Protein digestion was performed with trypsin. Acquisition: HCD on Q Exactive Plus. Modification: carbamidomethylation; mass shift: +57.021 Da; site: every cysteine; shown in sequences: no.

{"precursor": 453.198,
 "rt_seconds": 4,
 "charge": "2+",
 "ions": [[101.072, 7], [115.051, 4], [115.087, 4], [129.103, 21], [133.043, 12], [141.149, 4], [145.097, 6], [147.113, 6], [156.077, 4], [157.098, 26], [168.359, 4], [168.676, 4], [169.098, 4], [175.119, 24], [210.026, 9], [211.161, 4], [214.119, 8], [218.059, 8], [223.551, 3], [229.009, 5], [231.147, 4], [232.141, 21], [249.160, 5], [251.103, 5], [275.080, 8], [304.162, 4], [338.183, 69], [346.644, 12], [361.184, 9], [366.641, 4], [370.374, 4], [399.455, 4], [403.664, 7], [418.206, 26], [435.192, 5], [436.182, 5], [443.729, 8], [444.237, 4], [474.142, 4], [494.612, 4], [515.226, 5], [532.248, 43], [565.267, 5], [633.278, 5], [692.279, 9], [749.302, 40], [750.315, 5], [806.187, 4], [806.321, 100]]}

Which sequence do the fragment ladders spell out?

A neutral mass of 904.381 Da follows from the precursor at m/z 453.198 with charge 2+.

y ladder, read from the C-terminal end, beginning with water plus a proton (19.018):
y1 175.119: +156.101 = R
y2 232.141: +57.022 = G
y3 361.184: +129.043 = E
y4 418.206: +57.022 = G
y5 532.248: +114.042 = N
y6 692.279: +160.031 = C(+57.02)
y7 749.302: +57.023 = G
y8 806.321: +57.019 = G
The last y ion falls 99.07 short of MH+, which corresponds to V

b ions read from the N-terminal end; the starting point is a proton (1.007):
b ion 157.098: +156.091 = a mass that would fit R, or G + V
b ion 214.119: +57.021 = G

It matches VGGCNGEGR, which is 904.382 Da by calculation.

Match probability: 99%
Matched peaks:
115.051 GG internal
129.103 a2+
133.043 imm C(cam)
157.098 b2+
175.119 y1+
214.119 b3+
218.059 GC internal
232.141 y2+
275.080 CN internal
346.644 y6++
361.184 y3+
366.641 y7-NH3++
403.664 y8++
418.206 y4+
515.226 y5-NH3+
532.248 y5+
692.279 y6+
749.302 y7+
806.321 y8+